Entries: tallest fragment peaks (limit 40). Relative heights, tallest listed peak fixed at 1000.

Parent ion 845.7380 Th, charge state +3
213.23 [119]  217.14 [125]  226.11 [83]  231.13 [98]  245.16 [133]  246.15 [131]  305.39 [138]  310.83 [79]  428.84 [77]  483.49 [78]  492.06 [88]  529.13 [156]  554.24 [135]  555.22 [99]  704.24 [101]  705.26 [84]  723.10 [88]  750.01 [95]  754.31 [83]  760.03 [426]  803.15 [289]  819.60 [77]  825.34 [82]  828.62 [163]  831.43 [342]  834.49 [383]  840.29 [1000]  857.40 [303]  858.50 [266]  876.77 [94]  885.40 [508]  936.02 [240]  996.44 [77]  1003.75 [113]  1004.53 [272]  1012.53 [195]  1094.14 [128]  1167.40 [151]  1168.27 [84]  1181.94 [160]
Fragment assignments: 857.40 [y6] | 885.40 [y13++] | 1003.75 [y15++] | 529.13 [b5] | 996.44 [y7-NH3] | 231.13 [a2] | 760.03 [y18+++ or y5]
Suggested sequence: EEGGRHTPFFSNYRPQFYFR
Estimated probability: 60%
Runners-up: none of these (confidence 40%)

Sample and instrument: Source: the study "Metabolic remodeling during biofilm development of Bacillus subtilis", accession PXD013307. The sample originates from Bacillus subtilis subsp. subtilis NCIB 3610 = ATCC 6051 = DSM 10. The protease here was trypsin. The fragmentation method was HCD. Low-resolution MS/MS; allow 0.5 m/z on fragment masses.